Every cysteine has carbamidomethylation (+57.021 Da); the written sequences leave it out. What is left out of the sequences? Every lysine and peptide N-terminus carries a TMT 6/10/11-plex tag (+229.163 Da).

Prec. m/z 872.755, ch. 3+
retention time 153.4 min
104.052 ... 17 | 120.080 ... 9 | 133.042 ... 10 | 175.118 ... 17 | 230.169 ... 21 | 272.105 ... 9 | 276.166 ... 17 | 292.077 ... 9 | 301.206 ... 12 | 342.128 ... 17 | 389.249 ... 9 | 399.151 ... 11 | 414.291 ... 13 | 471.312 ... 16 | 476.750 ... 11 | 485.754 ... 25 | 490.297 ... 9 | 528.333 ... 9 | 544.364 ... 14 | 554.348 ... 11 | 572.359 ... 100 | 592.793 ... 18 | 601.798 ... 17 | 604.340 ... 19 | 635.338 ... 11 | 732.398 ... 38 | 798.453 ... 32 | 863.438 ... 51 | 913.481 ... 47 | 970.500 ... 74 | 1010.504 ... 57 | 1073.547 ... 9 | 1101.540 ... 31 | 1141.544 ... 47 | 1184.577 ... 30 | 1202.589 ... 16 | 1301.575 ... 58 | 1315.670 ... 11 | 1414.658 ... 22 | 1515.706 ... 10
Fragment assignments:
- M immonium, 104.052
- F immonium, 120.080
- C(cam) immonium, 133.042
- y1, 175.118
- cleaved tag, 230.169
- y2, 276.166
- internal-CM, 292.077
- b1, 301.206
- internal-PED, 342.128
- y3, 389.249
- internal-PEDG, 399.151
- b2, 414.291
- b3, 471.312
- y4, 490.297
- a4, 544.364
- b4-H2O, 554.348
- b4, 572.359
- y5, 604.340
- y6, 732.398
- b6, 798.453
- y7, 863.438
- b7, 913.481
- b8, 970.500
- y8, 1010.504
- a9, 1073.547
- b9, 1101.540
- y9, 1141.544
- b10-H2O, 1184.577
- b10, 1202.589
- y10, 1301.575
- b11, 1315.670
- y11, 1414.658
- y12, 1515.706
Proposed sequence: ALGTPEDGMTLCMFMQNTLTR (firm, 99%)
PTMs: only the fixed ones; Formula: C107[13C]4H183N28[15N]O35S4; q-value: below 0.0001; Source protein: Ethylmalonyl-CoA decarboxylase (ECHDC1, A0ABI7XGP5); Location: 122-142; Protein's organism: Felis catus; Measured neutral mass: 2615.243 Da; Residues whose order the peaks leave open: P5-E6

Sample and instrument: The origin of the sample is Felis catus. Sample details: material: kidney cortex. The protein sample was treated with trypsin for digestion. The mass spectrometer was Orbitrap Fusion Lumos.